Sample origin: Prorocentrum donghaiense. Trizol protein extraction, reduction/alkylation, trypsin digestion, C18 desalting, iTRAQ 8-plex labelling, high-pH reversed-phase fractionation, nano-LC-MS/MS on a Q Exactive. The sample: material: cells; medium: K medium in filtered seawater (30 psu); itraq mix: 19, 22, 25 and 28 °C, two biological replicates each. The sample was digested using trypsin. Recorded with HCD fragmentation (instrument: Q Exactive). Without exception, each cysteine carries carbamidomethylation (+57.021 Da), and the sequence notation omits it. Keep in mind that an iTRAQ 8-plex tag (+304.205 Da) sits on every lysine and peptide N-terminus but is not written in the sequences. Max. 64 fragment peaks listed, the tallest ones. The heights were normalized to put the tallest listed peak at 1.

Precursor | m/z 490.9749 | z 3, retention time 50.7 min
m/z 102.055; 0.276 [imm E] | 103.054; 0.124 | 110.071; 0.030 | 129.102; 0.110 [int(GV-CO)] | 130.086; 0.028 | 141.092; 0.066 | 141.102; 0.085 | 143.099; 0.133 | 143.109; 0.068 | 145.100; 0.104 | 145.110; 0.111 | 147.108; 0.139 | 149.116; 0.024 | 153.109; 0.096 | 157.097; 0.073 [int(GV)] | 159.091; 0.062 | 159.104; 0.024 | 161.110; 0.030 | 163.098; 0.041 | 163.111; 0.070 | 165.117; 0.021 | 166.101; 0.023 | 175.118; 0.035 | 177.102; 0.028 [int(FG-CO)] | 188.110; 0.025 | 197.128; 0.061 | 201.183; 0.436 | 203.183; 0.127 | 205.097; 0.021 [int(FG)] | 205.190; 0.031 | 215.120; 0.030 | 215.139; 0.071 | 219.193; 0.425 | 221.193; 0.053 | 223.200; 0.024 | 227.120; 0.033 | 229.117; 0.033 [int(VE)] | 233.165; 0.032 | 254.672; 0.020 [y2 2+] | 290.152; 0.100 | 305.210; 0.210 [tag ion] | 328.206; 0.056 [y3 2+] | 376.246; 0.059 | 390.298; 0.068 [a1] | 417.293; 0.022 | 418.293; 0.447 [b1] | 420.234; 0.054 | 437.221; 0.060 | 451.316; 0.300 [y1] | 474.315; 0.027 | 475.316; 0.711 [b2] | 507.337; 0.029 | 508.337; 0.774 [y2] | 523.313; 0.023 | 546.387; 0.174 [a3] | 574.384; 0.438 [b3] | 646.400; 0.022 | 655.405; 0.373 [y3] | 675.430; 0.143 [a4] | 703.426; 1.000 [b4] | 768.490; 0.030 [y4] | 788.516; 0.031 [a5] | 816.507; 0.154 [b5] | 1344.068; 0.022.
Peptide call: LGVEIFGK
Estimated probability: 0.99
Lower-ranked matches: none
Modified residues: only the fixed ones | Formula: C55[13C]14H115N15[15N]2O17 | Monoisotopic mass: 1469.9067 Da | Intensity explained: 64% | Source protein: T-complex protein 1 subunit zeta (PCOR1329_LOCUS58610, A0ABN9VJF4) | Position in protein: 384-391